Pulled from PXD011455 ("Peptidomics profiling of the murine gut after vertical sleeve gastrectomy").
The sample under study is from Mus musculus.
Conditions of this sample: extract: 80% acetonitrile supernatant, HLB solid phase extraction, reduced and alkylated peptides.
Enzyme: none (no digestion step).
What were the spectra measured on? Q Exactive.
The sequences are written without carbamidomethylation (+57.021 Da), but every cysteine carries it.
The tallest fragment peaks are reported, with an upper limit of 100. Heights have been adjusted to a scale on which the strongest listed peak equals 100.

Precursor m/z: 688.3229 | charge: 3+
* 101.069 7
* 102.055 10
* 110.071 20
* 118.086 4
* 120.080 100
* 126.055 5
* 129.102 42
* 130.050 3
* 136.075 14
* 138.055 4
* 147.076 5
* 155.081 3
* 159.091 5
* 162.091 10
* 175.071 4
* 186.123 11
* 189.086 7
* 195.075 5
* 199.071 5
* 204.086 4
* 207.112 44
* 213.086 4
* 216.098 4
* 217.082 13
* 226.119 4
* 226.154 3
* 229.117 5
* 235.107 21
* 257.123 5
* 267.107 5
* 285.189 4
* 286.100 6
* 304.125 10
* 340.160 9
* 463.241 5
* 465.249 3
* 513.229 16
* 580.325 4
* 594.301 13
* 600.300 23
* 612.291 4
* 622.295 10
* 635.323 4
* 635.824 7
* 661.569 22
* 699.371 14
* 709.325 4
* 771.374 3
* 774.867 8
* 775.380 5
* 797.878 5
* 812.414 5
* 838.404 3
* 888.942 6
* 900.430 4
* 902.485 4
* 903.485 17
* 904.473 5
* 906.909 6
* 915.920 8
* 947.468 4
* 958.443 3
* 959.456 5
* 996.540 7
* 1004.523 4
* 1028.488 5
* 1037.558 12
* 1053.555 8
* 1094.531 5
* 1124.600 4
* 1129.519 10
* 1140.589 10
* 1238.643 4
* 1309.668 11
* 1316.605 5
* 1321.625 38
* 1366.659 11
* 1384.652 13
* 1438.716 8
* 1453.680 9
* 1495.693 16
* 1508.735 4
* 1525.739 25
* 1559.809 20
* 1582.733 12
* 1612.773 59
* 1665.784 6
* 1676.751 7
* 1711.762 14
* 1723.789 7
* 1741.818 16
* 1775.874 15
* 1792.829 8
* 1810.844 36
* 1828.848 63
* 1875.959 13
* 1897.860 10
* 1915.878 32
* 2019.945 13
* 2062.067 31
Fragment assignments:
y1 +V 118.086
y4 +HEE 513.229
y5 +V 612.291
y7 +SI 812.414
y9 +PK 1037.558
y10 +S 1124.600
y11 +N 1238.643
y12 +A 1309.668
y13 +E 1438.716
y14 +S 1525.739
y15 +S 1612.773
y16 +E 1741.818
y17 +S 1828.848
y18 +S 1915.878
y18++ 958.443
b2 +FS 235.107
y2-H2O 229.117
y15-H2O++ 797.878
y17-H2O 1810.844
y18-H2O 1897.860
b3-H2O 304.125
a2 207.112
internal-SS-CO 147.076
internal-SS 175.071
internal-SE-CO 189.086
internal-SE-H2O 199.071
internal-SE 217.082
internal-PK 226.154
internal-HE 267.107
imm E 102.055
imm H 110.071
imm F 120.080
Rank 1: FSSESSEANSPKSIVHEEV
Confidence: 99%
Theoretical neutral mass: 2061.9491 Da
Bond coverage: 14 of 18
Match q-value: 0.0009
From protein: Seminal vesicle secretory protein 6 (Svs6, Q64356)
Position in protein: 35-53
Observed mass: 2061.947 Da
Residues whose order the peaks leave open: P11-K12, S13-I14, H16-E18